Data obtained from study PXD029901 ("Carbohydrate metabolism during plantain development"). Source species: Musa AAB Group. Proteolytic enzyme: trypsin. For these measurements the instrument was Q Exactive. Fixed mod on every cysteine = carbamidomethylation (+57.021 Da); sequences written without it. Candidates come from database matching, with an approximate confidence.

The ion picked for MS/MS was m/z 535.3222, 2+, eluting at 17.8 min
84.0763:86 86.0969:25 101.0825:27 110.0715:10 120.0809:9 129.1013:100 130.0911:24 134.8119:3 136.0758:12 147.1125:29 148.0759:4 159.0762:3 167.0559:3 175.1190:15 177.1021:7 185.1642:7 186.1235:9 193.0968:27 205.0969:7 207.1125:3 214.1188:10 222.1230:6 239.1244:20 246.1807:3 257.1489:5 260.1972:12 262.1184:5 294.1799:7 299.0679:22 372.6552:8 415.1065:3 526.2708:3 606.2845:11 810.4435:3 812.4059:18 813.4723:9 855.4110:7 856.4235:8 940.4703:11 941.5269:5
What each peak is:
  147.1125 y1
  260.1972 y2
  813.4723 y9
  941.5269 y10
  810.4435 b9
  129.1013 y1-H2O
  86.0969 imm L/I
Call: KQAGPASAVIK, probability 90%
PTMs: none; Chemical formula: C47H84N14O14; Precursor error: +0.7 ppm; Share of listed intensity explained: 31%; Bonds covered: 4 of 10; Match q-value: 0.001; Observed mass: 1068.630 Da; Order not shown by the fragments: A3-V9